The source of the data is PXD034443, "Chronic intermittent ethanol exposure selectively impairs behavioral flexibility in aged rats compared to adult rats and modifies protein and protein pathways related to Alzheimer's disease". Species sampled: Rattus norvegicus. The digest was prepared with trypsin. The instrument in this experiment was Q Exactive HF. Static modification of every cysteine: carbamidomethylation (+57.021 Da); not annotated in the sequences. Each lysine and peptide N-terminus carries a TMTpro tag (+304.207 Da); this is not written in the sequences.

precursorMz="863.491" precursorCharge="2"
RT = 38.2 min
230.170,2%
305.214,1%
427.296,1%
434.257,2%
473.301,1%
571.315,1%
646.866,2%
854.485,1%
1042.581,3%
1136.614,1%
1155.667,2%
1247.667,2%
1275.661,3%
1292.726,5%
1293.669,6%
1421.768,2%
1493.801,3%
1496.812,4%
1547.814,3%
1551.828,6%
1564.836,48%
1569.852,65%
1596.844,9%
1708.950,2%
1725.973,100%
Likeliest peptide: EHLAQLQEK with a sodium ion in place of a proton (+21.982 Da); the site is not settled, 0.40
Neutral mass: 1724.967 Da
Matched peaks: {"prec+": 1725.973, "y(8)+": 1292.726, "b(8)+": 1275.661, "y(6)+": 1042.581, "b(1)+": 434.257, "y(7)+": 1155.667, "y(8)++": 646.866, "a(8)+": 1247.667, "b(2)+": 571.315, "prec-H2O++": 854.485, "cleaved tag": 305.214}